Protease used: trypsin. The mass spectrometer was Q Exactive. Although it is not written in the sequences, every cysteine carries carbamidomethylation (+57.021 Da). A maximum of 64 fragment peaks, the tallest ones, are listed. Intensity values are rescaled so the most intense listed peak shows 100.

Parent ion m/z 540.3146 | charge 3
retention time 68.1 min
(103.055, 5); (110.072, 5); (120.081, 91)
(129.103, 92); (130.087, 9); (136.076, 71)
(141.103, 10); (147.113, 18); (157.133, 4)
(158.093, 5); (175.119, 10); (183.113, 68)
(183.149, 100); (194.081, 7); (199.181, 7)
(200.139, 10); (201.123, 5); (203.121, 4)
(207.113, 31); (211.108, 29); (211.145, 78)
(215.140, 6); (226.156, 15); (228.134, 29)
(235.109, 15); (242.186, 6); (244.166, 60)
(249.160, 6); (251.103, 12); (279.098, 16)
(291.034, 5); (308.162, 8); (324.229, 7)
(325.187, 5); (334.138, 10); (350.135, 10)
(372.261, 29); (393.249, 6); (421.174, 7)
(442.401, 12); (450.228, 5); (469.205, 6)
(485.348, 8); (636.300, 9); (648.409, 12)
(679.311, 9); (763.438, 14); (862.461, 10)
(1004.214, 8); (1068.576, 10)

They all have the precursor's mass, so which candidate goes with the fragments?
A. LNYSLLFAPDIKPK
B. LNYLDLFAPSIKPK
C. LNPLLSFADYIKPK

Selected: C, LNPLLSFADYIKPK. How many b and y ions does each candidate match? 5 for A, 5 for B and 9 for C.

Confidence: 0.99
Fragment assignments: 120.081 is F immonium, 129.103 is y1-H2O, 130.087 is y1-NH3, 136.076 is Y immonium, 147.113 is y1, 200.139 is a2, 211.108 is b2-NH3, 226.156 is y2-H2O, 228.134 is b2, 244.166 is y2, 308.162 is b3-NH3, 324.229 is internal-PLL, 325.187 is b3, 334.138 is internal-FAD, 350.135 is internal-ADY, 372.261 is y3, 421.174 is internal-SFAD, 485.348 is y4, 648.409 is y5, 763.438 is y6, 1068.576 is y9